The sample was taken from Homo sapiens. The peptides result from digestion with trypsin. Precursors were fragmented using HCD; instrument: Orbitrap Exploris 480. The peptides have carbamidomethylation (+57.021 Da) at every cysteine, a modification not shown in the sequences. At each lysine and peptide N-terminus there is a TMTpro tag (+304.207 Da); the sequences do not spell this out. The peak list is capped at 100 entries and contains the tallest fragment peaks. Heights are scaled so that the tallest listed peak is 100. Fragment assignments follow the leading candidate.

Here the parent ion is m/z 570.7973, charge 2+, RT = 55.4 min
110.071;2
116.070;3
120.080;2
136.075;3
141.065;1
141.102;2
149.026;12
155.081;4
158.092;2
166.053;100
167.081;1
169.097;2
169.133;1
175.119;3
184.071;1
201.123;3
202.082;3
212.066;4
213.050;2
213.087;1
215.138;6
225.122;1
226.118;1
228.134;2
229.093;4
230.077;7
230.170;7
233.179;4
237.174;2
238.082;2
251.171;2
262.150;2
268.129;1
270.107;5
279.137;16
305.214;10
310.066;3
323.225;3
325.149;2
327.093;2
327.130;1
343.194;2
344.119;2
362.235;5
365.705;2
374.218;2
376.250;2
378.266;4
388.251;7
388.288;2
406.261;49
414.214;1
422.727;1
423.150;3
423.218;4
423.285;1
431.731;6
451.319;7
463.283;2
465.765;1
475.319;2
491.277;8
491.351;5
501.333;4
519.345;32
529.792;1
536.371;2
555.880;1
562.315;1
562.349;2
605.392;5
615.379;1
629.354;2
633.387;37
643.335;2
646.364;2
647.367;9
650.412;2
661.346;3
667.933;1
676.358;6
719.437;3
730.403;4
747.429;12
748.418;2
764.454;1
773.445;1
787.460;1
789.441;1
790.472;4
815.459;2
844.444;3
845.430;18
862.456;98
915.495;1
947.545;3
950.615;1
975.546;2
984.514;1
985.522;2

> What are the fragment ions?
- 166.053: y1 +M[Oxidation]
- 279.137: y2 +I
- 406.261: b1 +T
- 519.345: b2 +L
- 633.387: b3 +N
- 747.429: b4 +N
- 862.456: b5 +D
- 975.546: b6 +I
- 215.138: y2-CH4SO
- 501.333: b2-H2O
- 615.379: b3-H2O
- 730.403: b4-NH3
- 844.444: b5-H2O
- 845.430: b5-NH3
- 378.266: a1
- 491.351: a2
- 605.392: a3
- 719.437: a4
- 947.545: a6
- 202.082: internal ND-CO
- 228.134: internal LN
- 229.093: internal NN
- 230.077: internal ND
- 344.119: internal NND
- 305.214: whole tag

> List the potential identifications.
TLNNDIM[Oxidation]
Confidence in the match: 99%

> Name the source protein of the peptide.
Serine protease 1 (PRSS1, P07477), residues 103 to 109 (shared; other genes: 1).